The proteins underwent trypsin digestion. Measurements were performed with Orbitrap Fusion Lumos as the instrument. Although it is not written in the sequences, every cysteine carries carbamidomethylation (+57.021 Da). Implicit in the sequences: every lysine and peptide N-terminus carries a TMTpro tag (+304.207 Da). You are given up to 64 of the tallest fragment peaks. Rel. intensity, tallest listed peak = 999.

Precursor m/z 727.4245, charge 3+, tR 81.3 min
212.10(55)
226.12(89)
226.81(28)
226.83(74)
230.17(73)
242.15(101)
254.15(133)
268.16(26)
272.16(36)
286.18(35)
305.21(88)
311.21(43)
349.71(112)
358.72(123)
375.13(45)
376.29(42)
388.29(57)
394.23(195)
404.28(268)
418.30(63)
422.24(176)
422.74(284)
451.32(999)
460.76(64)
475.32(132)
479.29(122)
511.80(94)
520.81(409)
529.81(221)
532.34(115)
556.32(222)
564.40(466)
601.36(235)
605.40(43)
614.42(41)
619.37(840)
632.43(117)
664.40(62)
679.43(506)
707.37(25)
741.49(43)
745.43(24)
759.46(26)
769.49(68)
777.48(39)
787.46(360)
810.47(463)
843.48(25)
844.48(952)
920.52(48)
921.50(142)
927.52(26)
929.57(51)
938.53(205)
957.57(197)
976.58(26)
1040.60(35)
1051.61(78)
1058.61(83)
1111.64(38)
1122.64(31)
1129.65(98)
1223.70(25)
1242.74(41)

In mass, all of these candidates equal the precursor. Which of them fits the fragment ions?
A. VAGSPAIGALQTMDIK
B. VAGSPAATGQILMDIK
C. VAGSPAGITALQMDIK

VAGSPAGITALQMDIK, listed as C.

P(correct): 99%
Matched peaks: 451.32 -> y1 | 564.40 -> y2 | 679.43 -> y3 | 810.47 -> y4 | 938.53 -> y5 | 1051.61 -> y6 | 1122.64 -> y7 | 1223.70 -> y8 | 404.28 -> b1 | 475.32 -> b2 | 532.34 -> b3 | 619.37 -> b4 | 787.46 -> b6 | 844.48 -> b7 | 957.57 -> b8 | 1058.61 -> b9 | 1129.65 -> b10 | 1242.74 -> b11 | 920.52 -> y5-H2O | 921.50 -> y5-NH3 | 460.76 -> y5-H2O(2+) | 601.36 -> b4-H2O | 1040.60 -> b9-H2O | 1111.64 -> b10-H2O | 376.29 -> a1 | 759.46 -> a6 | 929.57 -> a8 | 226.12 -> PAG internal | 242.15 -> LQ internal | 254.15 -> GIT-H2O internal | 268.16 -> ITA-H2O internal | 272.16 -> GIT internal | 286.18 -> ITA internal | 375.13 -> QMD internal | 305.21 -> whole tag
Further peaks fit a co-eluting peptide: VPYIAQVM[Oxidation]NDAPAVASTDYMK, charge 4, m/z 727.88; its peaks: 664.40 -> b3 | 745.43 -> y3 | 777.48 -> b4 | 976.58 -> b6